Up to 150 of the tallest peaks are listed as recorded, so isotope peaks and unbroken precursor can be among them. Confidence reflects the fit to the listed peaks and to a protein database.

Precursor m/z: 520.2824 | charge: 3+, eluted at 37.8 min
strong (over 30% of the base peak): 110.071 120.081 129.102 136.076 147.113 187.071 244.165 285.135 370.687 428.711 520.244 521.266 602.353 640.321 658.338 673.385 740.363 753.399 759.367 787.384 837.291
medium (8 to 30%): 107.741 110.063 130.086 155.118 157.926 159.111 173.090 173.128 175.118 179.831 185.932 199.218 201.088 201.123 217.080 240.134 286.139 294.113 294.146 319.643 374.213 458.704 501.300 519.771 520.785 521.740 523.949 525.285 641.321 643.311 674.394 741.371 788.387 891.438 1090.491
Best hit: KLETGEEVATEKPK - very high
PTMs: none | Formula: C67H115N17O25 | Intensity explained: 31% | Bond coverage: 7 of 13 | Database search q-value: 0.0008 | Protein: UPF3 regulator of nonsense transcripts homolog A (Yeast) (Upf3a, Q3ULJ3) | Taxon: Mus musculus | Stretches of unproven order: K1-E6, E11-K12
Matched peaks: [(129.102, "y1-H2O"), (130.086, "y1-NH3"), (147.113, "y1"), (244.165, "y2"), (501.300, "y4"), (602.353, "y5"), (640.321, "b6-H2O"), (641.321, "b6-H2O 13C"), (658.338, "b6"), (673.385, "y6"), (674.394, "y6 13C"), (787.384, "b7"), (788.387, "b7 13C")]

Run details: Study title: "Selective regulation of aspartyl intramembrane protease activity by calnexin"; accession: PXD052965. Sample source (organism): Mus musculus. The sample: material: testis; treatment: immunoprecipitation with anti-SPPL2c beads; extract: 0.5% DDM lysate, on-bead tryptic digest. Digestion: trypsin. The instrument was Q Exactive HF.